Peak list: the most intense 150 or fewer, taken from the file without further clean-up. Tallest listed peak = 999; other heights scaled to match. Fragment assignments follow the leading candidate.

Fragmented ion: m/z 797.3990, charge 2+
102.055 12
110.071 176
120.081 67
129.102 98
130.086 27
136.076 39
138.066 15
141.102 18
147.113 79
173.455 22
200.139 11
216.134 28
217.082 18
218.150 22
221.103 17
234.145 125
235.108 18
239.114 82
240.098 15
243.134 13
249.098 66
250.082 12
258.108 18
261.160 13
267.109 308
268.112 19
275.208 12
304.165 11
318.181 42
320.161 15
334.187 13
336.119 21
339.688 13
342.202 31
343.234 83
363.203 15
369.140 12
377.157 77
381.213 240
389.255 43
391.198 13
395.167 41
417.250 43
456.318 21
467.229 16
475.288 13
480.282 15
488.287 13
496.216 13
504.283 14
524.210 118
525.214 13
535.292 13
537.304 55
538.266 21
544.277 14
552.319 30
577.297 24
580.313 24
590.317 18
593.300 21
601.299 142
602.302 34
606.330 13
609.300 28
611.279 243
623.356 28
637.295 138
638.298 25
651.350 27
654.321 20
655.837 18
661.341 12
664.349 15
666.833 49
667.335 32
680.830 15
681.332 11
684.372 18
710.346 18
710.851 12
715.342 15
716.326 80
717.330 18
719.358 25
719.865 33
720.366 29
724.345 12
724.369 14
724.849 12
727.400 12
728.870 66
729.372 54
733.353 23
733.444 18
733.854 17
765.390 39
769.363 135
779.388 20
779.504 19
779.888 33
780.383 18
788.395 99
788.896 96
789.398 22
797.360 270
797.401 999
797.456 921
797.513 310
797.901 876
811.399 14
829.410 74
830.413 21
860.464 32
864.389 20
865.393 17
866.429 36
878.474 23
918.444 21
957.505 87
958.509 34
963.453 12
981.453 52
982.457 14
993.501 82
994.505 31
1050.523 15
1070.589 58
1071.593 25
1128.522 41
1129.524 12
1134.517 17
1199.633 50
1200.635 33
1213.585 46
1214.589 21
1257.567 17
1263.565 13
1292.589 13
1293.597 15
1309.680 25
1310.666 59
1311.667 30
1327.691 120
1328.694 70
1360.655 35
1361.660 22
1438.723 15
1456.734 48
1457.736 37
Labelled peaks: 147.113 y1 +K, 234.145 y2 +S, 381.213 y3 +F, 544.277 y4 +Y, 601.299 y5 +G, 716.326 y6 +D, 829.410 y7 +I, 957.505 y8 +K, 1070.589 y9 +I, 1199.633 y10 +E, 1327.691 y11 +Q, 664.349 y11 2+, 1456.734 y12 +E, 728.870 y12 2+, 267.109 b2 +HE, 395.167 b3 +Q, 524.210 b4 +E, 637.295 b5 +I, 765.390 b6 +K, 878.474 b7 +I, 993.501 b8 +D, 1050.523 b9 +G, 1213.585 b10 +Y, 1360.655 b11 +F, 680.830 b11 2+, 724.345 b12 2+ +S, 129.102 y1-H2O, 130.086 y1-NH3, 216.134 y2-H2O, 363.203 y3-H2O, 811.399 y7-H2O, 1309.680 y11-H2O, 1310.666 y11-NH3, 655.837 y11-NH3 2+, 1438.723 y12-H2O, 719.865 y12-H2O 2+, 249.098 b2-H2O, 377.157 b3-H2O, 860.464 b7-H2O, 715.342 b12-H2O 2+, 239.114 a2, 496.216 a4, 609.300 a5, 788.395 precursor-H2O 2+, 797.401 precursor 2+, 235.108 int FS, 240.098 int EQ-H2O, 243.134 int EI, 258.108 int EQ, 336.119 int DGY, 102.055 immonium E, 110.071 immonium H, 120.081 immonium F, 136.076 immonium Y, 268.112 b2 iso1, 525.214 b4 iso1, 602.302 y5 iso1, 638.298 b5 iso1, 681.332 b11 2+ iso1, 717.330 y6 iso1, 720.366 y12-H2O 2+ iso1, 724.849 b12 2+ iso1, 729.372 y12 2+ iso1, 788.896 precursor-H2O 2+ iso1, 789.398 precursor-H2O 2+ iso2, 797.901 precursor 2+ iso1, 830.413 y7 iso1, 958.509 y8 iso1, 994.505 b8 iso1, 1071.593 y9 iso1, 1200.635 y10 iso1, 1214.589 b10 iso1, 1311.667 y11-NH3 iso1, 1328.694 y11 iso1, 1361.660 b11 iso1, 1457.736 y12 iso1
Candidate peptides:
* HEQEIKIDGYFSK [confident]
Protein match: Hydrogenase-4 component B, membrane subunit (hyfB, A0AA86E077)
Protein positions: 574-586
Protein's organism: Sulfurospirillum multivorans
Measured neutral mass: 1592.783 Da

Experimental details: Species listed for the study: Sulfurospirillum multivorans and Sulfurospirillum cavolei NBRC 109482. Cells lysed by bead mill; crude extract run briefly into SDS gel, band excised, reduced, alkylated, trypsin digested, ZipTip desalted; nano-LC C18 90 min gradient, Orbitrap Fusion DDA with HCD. Sample details: material: cells; extract: crude extract, short SDS gel cleanup. Digestion of the proteins employed trypsin. MS instrument: Orbitrap Fusion | fragmentation: HCD.